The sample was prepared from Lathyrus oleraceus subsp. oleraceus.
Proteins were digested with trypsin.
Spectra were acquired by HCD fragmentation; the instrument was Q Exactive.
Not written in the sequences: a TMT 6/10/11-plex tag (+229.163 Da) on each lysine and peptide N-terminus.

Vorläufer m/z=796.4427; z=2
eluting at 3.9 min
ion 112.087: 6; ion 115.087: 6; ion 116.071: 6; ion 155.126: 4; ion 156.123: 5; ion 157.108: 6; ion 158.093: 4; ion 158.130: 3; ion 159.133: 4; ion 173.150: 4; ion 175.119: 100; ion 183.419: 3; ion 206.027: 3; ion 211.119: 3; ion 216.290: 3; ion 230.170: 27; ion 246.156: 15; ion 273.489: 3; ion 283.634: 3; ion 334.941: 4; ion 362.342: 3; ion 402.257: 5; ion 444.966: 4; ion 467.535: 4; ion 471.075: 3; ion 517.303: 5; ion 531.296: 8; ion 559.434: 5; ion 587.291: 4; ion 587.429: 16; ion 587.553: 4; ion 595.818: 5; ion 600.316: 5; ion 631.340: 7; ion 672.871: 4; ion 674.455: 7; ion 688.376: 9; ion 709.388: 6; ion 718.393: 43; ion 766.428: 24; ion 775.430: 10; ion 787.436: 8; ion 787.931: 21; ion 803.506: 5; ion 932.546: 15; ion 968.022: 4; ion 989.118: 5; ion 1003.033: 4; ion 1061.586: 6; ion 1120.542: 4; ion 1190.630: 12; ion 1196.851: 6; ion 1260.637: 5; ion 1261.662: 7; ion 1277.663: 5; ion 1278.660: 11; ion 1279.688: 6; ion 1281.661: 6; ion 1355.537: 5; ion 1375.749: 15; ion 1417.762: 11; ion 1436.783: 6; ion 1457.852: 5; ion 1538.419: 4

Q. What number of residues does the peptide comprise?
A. The peptide has 9 residues.

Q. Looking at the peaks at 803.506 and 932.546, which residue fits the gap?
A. The residue matching the gap of 129.040 is glutamate (E), residue mass 129.043.

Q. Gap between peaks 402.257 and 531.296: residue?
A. The gap equals 129.039 and corresponds to glutamate (E), which has a residue mass of 129.043.

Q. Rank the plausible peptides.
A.
  KSEEEEARR, probability 0.99

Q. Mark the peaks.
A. 112.09 immonium R-17, 157.11 y1-18, 158.09 y1-17, 175.12 y1, 230.17 intact tag, 402.26 y3, 531.30 y4, 559.43 a1, 587.43 b1, 595.82 b6^2, 631.34 b7^2, 674.46 b2, 709.39 b8^2, 787.44 precursor-18^2, 787.93 precursor-17^2, 803.51 b3, 932.55 b4, 1061.59 b5, 1190.63 b6, 1261.66 b7, 1417.76 b8